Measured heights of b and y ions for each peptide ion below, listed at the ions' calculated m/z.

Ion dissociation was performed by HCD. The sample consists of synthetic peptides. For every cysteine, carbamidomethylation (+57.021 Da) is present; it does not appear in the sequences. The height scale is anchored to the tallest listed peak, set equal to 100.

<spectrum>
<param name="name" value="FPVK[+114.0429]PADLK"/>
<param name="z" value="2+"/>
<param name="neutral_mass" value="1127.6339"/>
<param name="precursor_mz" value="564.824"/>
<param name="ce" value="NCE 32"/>
<x>147.113 245.128 260.197 344.197 375.224 393.229 442.764 446.261 491.290 543.314 586.335 754.425 785.452 869.452 884.520 981.573 982.536</x>
<I>27 18 68 6 4 1 6 2 100 58 27 1 36 28 31 12 11</I>
<label>"y1+" "b2+" "y2+" "b3+" "y3+" "y6++" "y7++" "y4+" "y8++" "y5+" "b4+" "b6+" "y6+" "b7+" "y7+" "y8+" "b8+"</label>
</spectrum>

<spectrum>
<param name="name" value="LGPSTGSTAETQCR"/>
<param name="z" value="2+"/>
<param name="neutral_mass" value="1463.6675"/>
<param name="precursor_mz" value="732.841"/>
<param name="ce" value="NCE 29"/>
<x>171.113 175.119 268.166 335.150 355.198 456.245 463.208 555.746 564.256 599.262 647.788 676.299 693.298 764.336 865.383 952.415 1009.437 1110.484 1197.516 1294.569 1351.591</x>
<I>3 6 4 7 3 2 8 2 26 1 89 28 25 36 38 37 100 58 39 6 5</I>
<label>"b2+" "y1+" "b3+" "y2+" "b4+" "b5+" "y3+" "y10++" "y4+" "y11++" "y12++" "y13++" "y5+" "y6+" "y7+" "y8+" "y9+" "y10+" "y11+" "y12+" "y13+"</label>
</spectrum>

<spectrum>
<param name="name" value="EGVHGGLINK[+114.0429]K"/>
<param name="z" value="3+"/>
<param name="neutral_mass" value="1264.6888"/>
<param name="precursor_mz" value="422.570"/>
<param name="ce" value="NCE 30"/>
<x>147.113 187.071 252.150 308.692 325.666 365.235 389.251 423.199 439.230 480.220 490.785 503.294 537.242 540.320 568.830 616.378 650.326 729.462 763.410 786.483 843.505 877.453</x>
<I>20 3 1 4 1 1 39 6 3 3 12 100 15 6 7 20 42 10 4 8 4 3</I>
<label>"y1+" "b2+" "y3++" "y4++" "b7++" "y5++" "y2+" "b4+" "b9++" "b5+" "y8++" "y3+" "b6+" "y9++" "y10++" "y4+" "b7+" "y5+" "b8+" "y6+" "y7+" "b9+"</label>
</spectrum>